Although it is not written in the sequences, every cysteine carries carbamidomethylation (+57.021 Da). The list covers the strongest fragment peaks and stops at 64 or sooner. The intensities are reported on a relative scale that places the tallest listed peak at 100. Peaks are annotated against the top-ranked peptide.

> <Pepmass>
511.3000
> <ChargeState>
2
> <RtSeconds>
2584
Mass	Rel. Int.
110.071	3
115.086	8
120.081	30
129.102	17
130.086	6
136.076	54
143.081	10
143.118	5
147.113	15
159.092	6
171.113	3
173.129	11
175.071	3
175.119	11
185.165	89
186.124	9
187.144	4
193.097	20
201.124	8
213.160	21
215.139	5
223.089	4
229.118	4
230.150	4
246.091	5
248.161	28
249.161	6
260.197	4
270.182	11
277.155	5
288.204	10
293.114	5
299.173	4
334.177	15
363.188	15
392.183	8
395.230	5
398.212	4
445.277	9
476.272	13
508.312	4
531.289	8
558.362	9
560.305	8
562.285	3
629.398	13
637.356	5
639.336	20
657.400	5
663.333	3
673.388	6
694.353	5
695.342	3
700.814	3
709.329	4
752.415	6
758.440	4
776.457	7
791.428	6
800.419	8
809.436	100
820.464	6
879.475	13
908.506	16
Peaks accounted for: 147.11 y1 +K, 248.16 y2 +T, 363.19 y3 +D, 476.27 y4 +L, 639.34 y5 +Y, 752.42 y6 +L, 809.44 y7 +G, 908.51 y8 +V, 213.16 b2 +LV, 270.18 b3 +G, 129.10 y1-18, 130.09 y1-17, 230.15 y2-18, 791.43 y7-18, 185.17 a2, 143.12 internal GL-28, 171.11 internal GL, 201.12 internal LD-28, 229.12 internal LD, 249.16 internal LY-28, 277.16 internal LY, 334.18 internal GLY, 392.18 internal YLD, 136.08 immonium Y
Peptide candidates:
1. LVGLYLDTK	confident, 99%
Elemental formula: C48H80N10O14
Matched intensity: 62%
Bonds covered: 8 of 8
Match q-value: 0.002
Observed mass: 1020.585 Da

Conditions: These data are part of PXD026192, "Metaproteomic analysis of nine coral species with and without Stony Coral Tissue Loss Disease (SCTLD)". Experimental condition: organism: Meandrina meandrites; material: coral nubbin (tissue with skeleton). Proteins were cut into peptides with trypsin. What were the spectra measured on? Orbitrap Fusion Lumos.